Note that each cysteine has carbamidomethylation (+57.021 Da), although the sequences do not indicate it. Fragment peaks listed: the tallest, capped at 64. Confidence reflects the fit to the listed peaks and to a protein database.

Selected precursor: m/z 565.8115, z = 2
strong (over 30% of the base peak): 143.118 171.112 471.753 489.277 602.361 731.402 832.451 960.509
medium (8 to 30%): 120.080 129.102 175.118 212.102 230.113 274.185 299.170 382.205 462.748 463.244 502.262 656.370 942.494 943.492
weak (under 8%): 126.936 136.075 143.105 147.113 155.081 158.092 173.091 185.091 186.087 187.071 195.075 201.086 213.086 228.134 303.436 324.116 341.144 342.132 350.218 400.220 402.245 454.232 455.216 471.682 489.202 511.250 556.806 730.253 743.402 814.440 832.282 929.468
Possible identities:
1) AVQTEISQVR (firm, 99%)
Modified residues: none | Molecular formula: C47H83N15O17 | Theoretical neutral mass: 1129.6091 Da | Mass error: -0.6 ppm | Bond coverage: 8 of 9 | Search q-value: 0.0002 | Order taken from the database: A1-V2
Labelled peaks:
- 175.12: y1
- 274.19: y2
- 402.25: y3
- 489.28: y4
- 602.36: y5
- 731.40: y6
- 832.45: y7
- 960.51: y8
- 171.11: b2
- 299.17: b3
- 400.22: b4
- 158.09: y1-NH3
- 814.44: y7-H2O
- 942.49: y8-H2O
- 471.75: y8-H2O²⁺
- 382.21: b4-H2O
- 511.25: b5-H2O
- 143.12: a2
- 556.81: prec-H2O²⁺
- 212.10: int(QT-H2O)
- 228.13: int(VQ)
- 230.11: int(QT)
- 943.49: y8-H2O isotope

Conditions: Digestion: trypsin. The peptide ions were fragmented by HCD.